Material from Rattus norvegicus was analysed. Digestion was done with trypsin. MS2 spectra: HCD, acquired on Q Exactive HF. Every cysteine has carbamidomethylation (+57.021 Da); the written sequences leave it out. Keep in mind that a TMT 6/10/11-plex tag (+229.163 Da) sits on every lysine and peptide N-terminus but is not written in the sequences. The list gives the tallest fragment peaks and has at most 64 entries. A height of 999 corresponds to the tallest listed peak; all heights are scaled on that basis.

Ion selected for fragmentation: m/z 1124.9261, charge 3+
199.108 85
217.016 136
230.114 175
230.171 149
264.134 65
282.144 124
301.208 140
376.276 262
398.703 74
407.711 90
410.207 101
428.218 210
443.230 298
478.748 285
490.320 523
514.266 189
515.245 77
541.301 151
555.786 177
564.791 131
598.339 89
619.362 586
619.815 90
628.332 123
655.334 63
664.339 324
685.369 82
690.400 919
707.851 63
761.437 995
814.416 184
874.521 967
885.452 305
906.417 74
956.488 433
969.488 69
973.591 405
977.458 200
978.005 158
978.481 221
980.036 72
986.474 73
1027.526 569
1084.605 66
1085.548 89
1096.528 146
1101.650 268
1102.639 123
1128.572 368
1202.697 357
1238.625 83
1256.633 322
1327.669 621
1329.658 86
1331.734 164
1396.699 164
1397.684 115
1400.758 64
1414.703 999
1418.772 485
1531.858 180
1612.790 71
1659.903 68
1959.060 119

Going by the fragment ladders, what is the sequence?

The neutral mass calculated from the precursor m/z 1124.9261 and charge 3+ is 3371.756 Da.

y fragments, read from the C-terminus, starting with one water and one proton (19.018):
y1 376.276: +357.258 = K(+229.16)
y2 490.320: +114.044 = N
y3 619.362: +129.042 = E
y4 690.400: +71.038 = A
y5 761.437: +71.037 = A
y6 874.521: +113.084 = L/I
y7 973.591: +99.070 = V
y8 1101.650: +128.059 = Q
y9 1202.697: +101.047 = T
y10 1331.734: +129.037 = E
y11 1418.772: +87.038 = S
y12 1531.858: +113.086 = L/I
y13 1659.903: +128.045 = Q
y? 1959.060: +299.157 = possibly L/I + W
Last y ion to whole peptide (MH+): 1413.70 = an unread stretch

Series: b; read from: N-terminus; start: a proton (1.007):
b1 301.208: +300.201 = A with the terminal +229.16
b? 598.339: +297.131 = an unread stretch
b? 685.369: +87.030 = S
b? 814.416: +129.047 = E
b? 885.452: +71.036 = A
b? 956.488: +71.036 = A
b? 1027.526: +71.038 = A
b? 1128.572: +101.046 = T
b? 1256.633: +128.061 = Q
b? 1327.669: +71.036 = A
b? 1414.703: +87.034 = S
b? 1612.790: +198.087 = possibly P + T

Across the two ladders, b 1612.790 to the complement of y 1659.903: 101.08 = T

Reading, N- to C-terminus: A<297.131>SEAAATQAS<198.087>TQLSETQVLAAENK (unresolved stretches are given as masses). L = Leu or Ile.

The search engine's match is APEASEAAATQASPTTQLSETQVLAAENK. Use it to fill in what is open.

Gap 297.131 -> PEA (297.132)
Gap 198.087 -> PT (198.100)
Its calculated mass is 3371.746 Da, and the precursor gives 3371.756.

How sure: confident, 99%
Assignments:
mz,ion
1414.703,b13
761.437,y5
874.521,y6
690.400,y4
1327.669,b12
619.362,y3
1027.526,b9
490.320,y2
1418.772,y11
956.488,b8
973.591,y7
1128.572,b10
1202.697,y9
1256.633,b11
885.452,b7
1101.650,y8
376.276,y1
814.416,b6
1531.858,y12
230.114,internal-TQ
1331.734,y10
1396.699,b13-H2O
541.301,internal-PTTQL
230.171,whole tag
301.208,b1
628.332,internal-PTTQLS
1959.060,y16
1397.684,b13-NH3
598.339,b4
199.108,internal-PT
1238.625,b11-H2O
685.369,b5
980.036,y16++
1612.790,b15
1659.903,y13
1400.758,y11-H2O